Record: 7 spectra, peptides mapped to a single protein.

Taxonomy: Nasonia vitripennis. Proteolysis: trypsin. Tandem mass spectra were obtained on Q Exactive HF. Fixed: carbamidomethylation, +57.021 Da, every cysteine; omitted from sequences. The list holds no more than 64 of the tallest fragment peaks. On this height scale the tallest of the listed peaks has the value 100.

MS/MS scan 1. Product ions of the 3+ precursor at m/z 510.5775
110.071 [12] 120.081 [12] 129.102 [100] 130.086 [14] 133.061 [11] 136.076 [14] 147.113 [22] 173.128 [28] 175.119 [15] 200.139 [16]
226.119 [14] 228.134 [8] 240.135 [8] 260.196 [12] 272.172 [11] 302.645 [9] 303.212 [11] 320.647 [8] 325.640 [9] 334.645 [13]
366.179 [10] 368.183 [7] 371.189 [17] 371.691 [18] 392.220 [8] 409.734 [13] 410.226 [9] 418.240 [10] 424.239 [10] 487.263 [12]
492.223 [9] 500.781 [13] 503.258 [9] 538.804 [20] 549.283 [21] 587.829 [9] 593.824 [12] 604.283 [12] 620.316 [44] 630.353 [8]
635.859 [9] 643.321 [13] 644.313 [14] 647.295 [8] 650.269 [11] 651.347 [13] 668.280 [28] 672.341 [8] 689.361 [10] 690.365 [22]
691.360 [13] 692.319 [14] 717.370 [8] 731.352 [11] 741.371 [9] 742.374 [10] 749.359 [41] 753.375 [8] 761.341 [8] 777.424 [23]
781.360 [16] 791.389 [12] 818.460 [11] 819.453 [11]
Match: YRGM(ox)GSIEAMDRK (secure)
Assignments: y1 (147.113), y2 (303.212), y3 (418.240), y4 (549.283), y5 (620.316), y6 (749.359), b6 (668.280), b6^2 (334.645), b7 (781.360), y1-H2O (129.102), y1-NH3 (130.086), y6-H2O (731.352), y6-H2O^2 (366.179), b6-CH4SO (604.283), b6-H2O (650.269), b6-H2O^2 (325.640), b7-CH4SO (717.370), imm Y (136.076)

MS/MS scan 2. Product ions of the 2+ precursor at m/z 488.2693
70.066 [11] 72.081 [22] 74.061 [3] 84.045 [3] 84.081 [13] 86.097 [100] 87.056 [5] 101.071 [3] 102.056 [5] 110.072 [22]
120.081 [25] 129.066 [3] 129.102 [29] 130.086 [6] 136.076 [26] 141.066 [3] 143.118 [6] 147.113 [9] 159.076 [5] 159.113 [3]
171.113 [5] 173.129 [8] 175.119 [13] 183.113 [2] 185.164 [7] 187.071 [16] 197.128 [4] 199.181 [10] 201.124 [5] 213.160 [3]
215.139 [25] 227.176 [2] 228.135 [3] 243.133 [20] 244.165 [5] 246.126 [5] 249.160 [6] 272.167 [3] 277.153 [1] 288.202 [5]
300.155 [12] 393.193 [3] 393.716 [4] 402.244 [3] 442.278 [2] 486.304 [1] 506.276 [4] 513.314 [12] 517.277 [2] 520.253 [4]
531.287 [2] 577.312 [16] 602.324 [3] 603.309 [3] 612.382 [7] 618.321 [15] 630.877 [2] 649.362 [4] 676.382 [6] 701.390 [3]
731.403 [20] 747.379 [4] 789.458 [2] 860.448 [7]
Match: GELVALM(ox)AR (secure)
Assignments: y1 (175.119), y3 (393.193), y4 (506.276), y5 (577.312), y6 (676.382), y7 (789.458), b2 (187.071), b3 (300.155), y4-CH4SO (442.278), y5-CH4SO (513.314), y6-CH4SO (612.382), a2 (159.076), imm V (72.081), imm E-H2O (84.045), imm L/I (86.097), imm E (102.056)
Apparently also in the isolation window: IEISELNR (2+), giving b2 (243.133), y3 (402.244), y4 (531.287), y5 (618.321), y6 (731.403), y7 (860.448)

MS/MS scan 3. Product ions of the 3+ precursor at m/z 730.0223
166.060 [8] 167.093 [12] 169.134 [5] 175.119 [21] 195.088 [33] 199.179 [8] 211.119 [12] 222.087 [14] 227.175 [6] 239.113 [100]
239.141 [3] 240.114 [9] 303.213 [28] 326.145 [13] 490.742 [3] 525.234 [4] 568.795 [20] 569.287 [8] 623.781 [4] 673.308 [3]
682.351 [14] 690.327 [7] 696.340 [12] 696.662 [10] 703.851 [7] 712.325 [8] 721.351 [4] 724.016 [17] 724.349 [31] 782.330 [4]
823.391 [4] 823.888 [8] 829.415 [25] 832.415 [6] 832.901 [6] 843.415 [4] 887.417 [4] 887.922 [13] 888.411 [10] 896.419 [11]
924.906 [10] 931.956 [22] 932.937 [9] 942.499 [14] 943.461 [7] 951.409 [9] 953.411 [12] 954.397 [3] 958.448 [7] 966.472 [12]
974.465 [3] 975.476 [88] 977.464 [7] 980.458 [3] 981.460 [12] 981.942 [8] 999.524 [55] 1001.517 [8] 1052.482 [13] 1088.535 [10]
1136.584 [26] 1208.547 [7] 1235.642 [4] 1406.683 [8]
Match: THSAQQEGNVHGLFSYEKR (secure)
Assignments: y1 (175.119), y2 (303.213), y5 (682.351), y6 (829.415), y7 (942.499), y8 (999.524), y9 (1136.584), y9^2 (568.795), y10 (1235.642), y12^2 (703.851), y14^2 (832.415), y16^2 (931.956), y17^2 (975.476), y18^3 (696.340), b2 (239.113), b3 (326.145), b5 (525.234), b7 (782.330), b9 (953.411), b10 (1052.482), b12^2 (623.781), y14-NH3^2 (823.888), y15-NH3^2 (887.922), y17-H2O^2 (966.472), a2 (211.119), prec-H2O^3 (724.016), prec-NH3^3 (724.349), internal-HG-CO (167.093), internal-HG (195.088), b2 iso1 (240.114)

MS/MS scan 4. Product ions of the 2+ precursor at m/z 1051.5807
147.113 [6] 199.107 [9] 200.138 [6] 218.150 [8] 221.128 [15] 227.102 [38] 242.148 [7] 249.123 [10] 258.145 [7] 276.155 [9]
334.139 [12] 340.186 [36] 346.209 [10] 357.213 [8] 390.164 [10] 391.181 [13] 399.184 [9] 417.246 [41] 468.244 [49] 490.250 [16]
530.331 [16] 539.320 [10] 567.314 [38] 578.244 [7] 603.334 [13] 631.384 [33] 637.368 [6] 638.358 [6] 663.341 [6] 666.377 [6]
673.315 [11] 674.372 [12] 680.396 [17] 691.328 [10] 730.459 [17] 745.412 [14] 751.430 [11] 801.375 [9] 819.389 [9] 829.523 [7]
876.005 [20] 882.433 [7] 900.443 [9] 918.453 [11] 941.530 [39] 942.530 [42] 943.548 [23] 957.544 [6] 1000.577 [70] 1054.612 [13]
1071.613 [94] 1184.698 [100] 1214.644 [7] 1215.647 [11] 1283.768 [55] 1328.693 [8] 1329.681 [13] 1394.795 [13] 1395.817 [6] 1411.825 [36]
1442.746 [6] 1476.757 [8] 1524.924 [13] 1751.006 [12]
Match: STYPELQVIAGNVVTIAQAK (secure)
Assignments: y1 (147.113), y2 (218.150), y3 (346.209), y4 (417.246), y5 (530.331), y6 (631.384), y8 (829.523), y9 (943.548), y10 (1000.577), y11 (1071.613), y12 (1184.698), y13 (1283.768), y14 (1411.825), y15 (1524.924), y17 (1751.006), y17^2 (876.005), y18^2 (957.544), b5 (578.244), b6 (691.328), b7 (819.389), b8 (918.453), y2-H2O (200.138), y14-NH3 (1394.795), b3-H2O (334.139), b6-H2O (673.315), b7-H2O (801.375), b8-H2O (900.443), internal-PE-CO (199.107), internal-PE (227.102), internal-LQ (242.148), internal-PEL (340.186), internal-YPE (390.164), internal-PELQ (468.244), internal-PELQV (567.314), internal-PELQVI (680.396)
Apparently also in the isolation window: TFTDCFNCLPVAAIVDEK (2+), giving b2 (249.123), y2 (276.155), y3 (391.181), y4 (490.250), y5 (603.334), y6 (674.372), y7 (745.412), y9 (941.530), y10 (1054.612), y11 (1214.644), y12 (1328.693)

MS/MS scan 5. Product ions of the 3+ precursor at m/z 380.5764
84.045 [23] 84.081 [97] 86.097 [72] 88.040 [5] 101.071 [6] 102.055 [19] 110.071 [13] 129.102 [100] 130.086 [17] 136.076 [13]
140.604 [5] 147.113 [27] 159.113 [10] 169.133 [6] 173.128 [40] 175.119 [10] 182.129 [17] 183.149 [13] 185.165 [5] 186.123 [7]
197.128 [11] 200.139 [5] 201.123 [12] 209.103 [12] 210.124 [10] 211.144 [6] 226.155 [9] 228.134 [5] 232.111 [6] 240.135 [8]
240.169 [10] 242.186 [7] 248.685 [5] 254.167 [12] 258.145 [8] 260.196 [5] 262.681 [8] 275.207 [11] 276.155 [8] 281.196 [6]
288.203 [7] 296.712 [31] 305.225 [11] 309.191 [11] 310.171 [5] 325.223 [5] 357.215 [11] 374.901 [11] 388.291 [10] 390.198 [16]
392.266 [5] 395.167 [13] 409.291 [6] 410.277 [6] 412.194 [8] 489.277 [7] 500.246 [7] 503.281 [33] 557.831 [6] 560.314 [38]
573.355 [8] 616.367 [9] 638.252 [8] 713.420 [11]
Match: KGKLPIINEK (secure)
Assignments: y1 (147.113), y2 (276.155), y3 (390.198), y4 (503.281), y5 (616.367), y6 (713.420), y6^2 (357.215), b2 (186.123), b5^2 (262.681), y1-H2O (129.102), y1-NH3 (130.086), y2-H2O (258.145), b4-H2O (409.291), b4-NH3 (410.277), b5-NH3^2 (254.167), prec-NH3^3 (374.901), imm E-H2O (84.045), imm K-NH3 (84.081), imm L/I (86.097), imm E (102.055)

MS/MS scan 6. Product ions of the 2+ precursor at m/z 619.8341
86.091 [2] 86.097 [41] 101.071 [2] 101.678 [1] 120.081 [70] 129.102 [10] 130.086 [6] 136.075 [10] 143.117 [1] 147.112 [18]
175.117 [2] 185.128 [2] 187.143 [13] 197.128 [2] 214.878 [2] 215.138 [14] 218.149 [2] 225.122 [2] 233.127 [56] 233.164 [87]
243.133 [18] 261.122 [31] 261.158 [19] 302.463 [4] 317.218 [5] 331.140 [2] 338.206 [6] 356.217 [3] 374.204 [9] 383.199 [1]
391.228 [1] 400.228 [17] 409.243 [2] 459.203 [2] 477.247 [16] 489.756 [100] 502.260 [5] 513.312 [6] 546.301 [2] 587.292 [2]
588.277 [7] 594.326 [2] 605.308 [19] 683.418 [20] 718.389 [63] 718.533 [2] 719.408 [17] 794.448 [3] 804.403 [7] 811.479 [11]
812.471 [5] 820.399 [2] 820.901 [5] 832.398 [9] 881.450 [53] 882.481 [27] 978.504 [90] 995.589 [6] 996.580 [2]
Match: FLPYLQCGIK (secure)
Assignments: y1 (147.112), y3 (317.218), y4 (477.247), y5 (605.308), y6 (718.389), y7 (881.450), y8 (978.504), y8^2 (489.756), y9^2 (546.301), b2 (261.158), y1-H2O (129.102), y1-NH3 (130.086), y5-NH3 (588.277), a2 (233.164), internal-PY-CO (233.127), internal-PY (261.122), internal-CGI (331.140), internal-LPY (374.204), internal-LQCG (459.203), imm L/I (86.097), imm Q (101.071), imm F (120.081), imm Y (136.075)
Apparently also in the isolation window: ELLAQGLLPQR (2+), giving y1 (175.117), b2 (243.133), b3 (356.217), y3 (400.228), y4 (513.312), y6 (683.418), y7 (811.479)

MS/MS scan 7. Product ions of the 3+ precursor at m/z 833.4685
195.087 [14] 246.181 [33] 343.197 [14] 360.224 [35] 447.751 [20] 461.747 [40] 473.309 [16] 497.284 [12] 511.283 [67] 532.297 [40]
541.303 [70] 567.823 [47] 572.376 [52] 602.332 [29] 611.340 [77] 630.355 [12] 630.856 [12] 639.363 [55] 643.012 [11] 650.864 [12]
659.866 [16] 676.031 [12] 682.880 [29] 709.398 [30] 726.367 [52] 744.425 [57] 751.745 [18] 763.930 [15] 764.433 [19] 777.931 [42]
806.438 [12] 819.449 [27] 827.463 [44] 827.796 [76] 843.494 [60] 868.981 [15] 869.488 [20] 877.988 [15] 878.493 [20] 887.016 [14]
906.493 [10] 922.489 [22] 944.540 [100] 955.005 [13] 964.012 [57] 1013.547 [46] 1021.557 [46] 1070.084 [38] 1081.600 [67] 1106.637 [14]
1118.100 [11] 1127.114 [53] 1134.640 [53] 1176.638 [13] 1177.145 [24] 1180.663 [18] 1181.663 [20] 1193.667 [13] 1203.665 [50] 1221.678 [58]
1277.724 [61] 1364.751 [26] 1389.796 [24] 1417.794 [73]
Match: HGFIRDPVVLSPVHTVGDVLNVK (secure)
Assignments: y2 (246.181), y3 (360.224), y4 (473.309), y5 (572.376), y7 (744.425), y8 (843.494), y9 (944.540), y10 (1081.600), y10^2 (541.303), y11 (1180.663), y12 (1277.724), y12^2 (639.363), y13 (1364.751), y13^2 (682.880), y17^2 (887.016), b2 (195.087), b5 (611.340), b6 (726.367), b8 (922.489), b8^2 (461.747), b9 (1021.557), b9^2 (511.283), b10 (1134.640), b10^2 (567.823), b11 (1221.678), b12^2 (659.866), b13 (1417.794), b13^2 (709.398), b14^2 (777.931), b16^2 (877.988), b17^2 (906.493), b18^2 (964.012), b19^2 (1013.547), b20^2 (1070.084), b21^2 (1127.114), b22^2 (1176.638), y3-NH3 (343.197), y10-H2O^2 (532.297), y12-H2O^2 (630.355), y12-NH3^2 (630.856), b11-H2O (1203.665), b11-H2O^2 (602.332), b12-H2O^2 (650.864), b15-H2O^2 (819.449), b16-H2O^2 (868.981), b18-H2O^2 (955.005), b21-H2O^2 (1118.100), a13 (1389.796), prec-H2O^3 (827.463), prec-NH3^3 (827.796), b16-H2O^2 iso1 (869.488), b16^2 iso1 (878.493), b22^2 iso1 (1177.145), y11 iso1 (1181.663)

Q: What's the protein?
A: Inosine-5'-monophosphate dehydrogenase (A0A7M7T9R4).

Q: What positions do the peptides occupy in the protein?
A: HGFIRDPVVLSPVHTVGDVLNVK (116-138), KGKLPIINEK (212-221), GELVALMAR (222-230), STYPELQVIAGNVVTIAQAK (298-317), YRGMGSIEAMDRK (417-429), FLPYLQCGIK (466-475), THSAQQEGNVHGLFSYEKR (504-522).

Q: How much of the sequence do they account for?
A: A total of 104 of 524 residues (20%).